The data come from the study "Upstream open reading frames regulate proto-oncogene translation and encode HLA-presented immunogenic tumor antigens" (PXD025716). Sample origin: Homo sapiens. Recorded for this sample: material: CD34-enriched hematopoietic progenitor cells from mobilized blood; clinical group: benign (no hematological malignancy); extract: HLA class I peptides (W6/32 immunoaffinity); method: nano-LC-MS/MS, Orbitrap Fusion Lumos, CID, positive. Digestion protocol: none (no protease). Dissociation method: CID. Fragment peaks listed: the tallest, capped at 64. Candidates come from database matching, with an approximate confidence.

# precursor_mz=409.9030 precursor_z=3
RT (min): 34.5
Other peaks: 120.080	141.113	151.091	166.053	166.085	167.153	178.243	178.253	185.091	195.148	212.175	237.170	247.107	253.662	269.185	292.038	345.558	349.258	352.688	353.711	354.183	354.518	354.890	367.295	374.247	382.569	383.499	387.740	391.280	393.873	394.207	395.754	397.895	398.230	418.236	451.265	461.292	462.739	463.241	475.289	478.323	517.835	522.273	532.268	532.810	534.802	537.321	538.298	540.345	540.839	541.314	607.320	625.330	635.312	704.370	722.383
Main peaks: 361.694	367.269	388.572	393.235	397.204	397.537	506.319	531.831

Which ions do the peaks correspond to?
451.265 y(3) +IYR, 538.298 y(4) +S, 625.330 y(5) +S, 722.383 y(6) +P, 361.694 y(6)²⁺, 418.236 y(7)²⁺ +L, 393.235 b(3) +RVH, 506.319 b(4) +L, 253.662 b(4)²⁺, 607.320 y(5)-H2O, 704.370 y(6)-H2O, 352.688 y(6)-H2O²⁺, 120.080 b(2)-NH3²⁺, 478.323 a(4)

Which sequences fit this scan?
RVHLPSSIYR, 99%

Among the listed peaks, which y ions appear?
y3, y4, y5, y6 and y7.